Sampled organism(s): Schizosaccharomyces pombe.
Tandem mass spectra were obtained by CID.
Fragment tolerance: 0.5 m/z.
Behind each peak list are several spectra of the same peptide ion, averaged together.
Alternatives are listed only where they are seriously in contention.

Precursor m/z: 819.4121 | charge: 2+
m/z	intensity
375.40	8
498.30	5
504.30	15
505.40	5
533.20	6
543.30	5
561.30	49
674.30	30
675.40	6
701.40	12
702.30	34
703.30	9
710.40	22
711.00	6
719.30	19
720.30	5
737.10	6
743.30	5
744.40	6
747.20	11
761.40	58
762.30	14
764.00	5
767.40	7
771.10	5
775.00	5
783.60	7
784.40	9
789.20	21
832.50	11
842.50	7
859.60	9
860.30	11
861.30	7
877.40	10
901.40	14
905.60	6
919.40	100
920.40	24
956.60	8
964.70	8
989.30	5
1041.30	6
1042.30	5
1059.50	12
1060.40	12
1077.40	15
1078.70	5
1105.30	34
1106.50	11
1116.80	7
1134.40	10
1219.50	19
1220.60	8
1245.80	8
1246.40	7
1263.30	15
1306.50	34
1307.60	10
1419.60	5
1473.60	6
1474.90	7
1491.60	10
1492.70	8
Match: AFLSNWSASLGEEVK [0.99]
Matched intensity: 82% | Protein: Very-long-chain 3-oxoacyl-CoA reductase (SPAC4G9.15, Q10245) | Residues: 221-235 | Species: Schizosaccharomyces pombe | Order not fixed by the main ion series: A1-F2, E13-V14
Annotation: 375.40 (y3); 504.30 (y4); 561.30 (y5); 674.30 (y6); 761.40 (y7); 832.50 (y8); 919.40 (y9); 1105.30 (y10); 1219.50 (y11); 1306.50 (y12); 1419.60 (y13); 710.40 (y13²⁺); 533.20 (b5); 719.30 (b6); 877.40 (b8); 1077.40 (b10); 1134.40 (b11); 1263.30 (b12); 1491.60 (b14); 543.30 (y5-H2O); 743.30 (y7-H2O); 744.40 (y7-NH3); 901.40 (y9-H2O); 702.30 (b6-NH3); 789.20 (b7-NH3); 860.30 (b8-NH3); 1059.50 (b10-H2O); 1246.40 (b12-NH3); 1473.60 (b14-H2O); 701.40 (b6-H2O or y13-H2O²⁺); 505.40 (y4 13C); 675.40 (y6 13C); 703.30 (b6-NH3 13C); 720.30 (b6 13C); 762.30 (y7 13C); 861.30 (b8-NH3 13C); 920.40 (y9 13C); 1106.50 (y10 13C); 1220.60 (y11 13C); 1307.60 (y12 13C); 1492.70 (b14 13C)